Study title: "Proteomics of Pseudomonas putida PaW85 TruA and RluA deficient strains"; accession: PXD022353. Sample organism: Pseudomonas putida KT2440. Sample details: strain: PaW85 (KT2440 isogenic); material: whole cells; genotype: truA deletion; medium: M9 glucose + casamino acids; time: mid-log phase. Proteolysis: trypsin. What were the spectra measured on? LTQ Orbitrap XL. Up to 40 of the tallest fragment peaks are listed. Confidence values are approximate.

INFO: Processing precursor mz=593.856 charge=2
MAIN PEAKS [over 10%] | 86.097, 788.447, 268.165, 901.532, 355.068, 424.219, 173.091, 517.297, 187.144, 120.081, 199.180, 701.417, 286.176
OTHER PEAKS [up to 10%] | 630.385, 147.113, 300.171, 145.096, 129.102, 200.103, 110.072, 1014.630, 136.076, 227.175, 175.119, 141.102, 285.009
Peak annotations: Imm-L/I (86.097) | y1-H2O (129.102) | a2 (145.096) | y1 (147.113) | b2 (173.091) | int. LL-CO (199.180) | int. LL (227.175) | b3-H2O (268.165) | b3 (286.176) | y5 (517.297) | y6 (630.385) | y7 (701.417) | y8 (788.447) | y9 (901.532) | y10 (1014.630)
Ranked matches:
- ATLLSALGEAIK - toss-up
- ATLISALGEAIK - toss-up
The sequence fits with Ile and with Leu.
Neutral mass: 1185.697 Da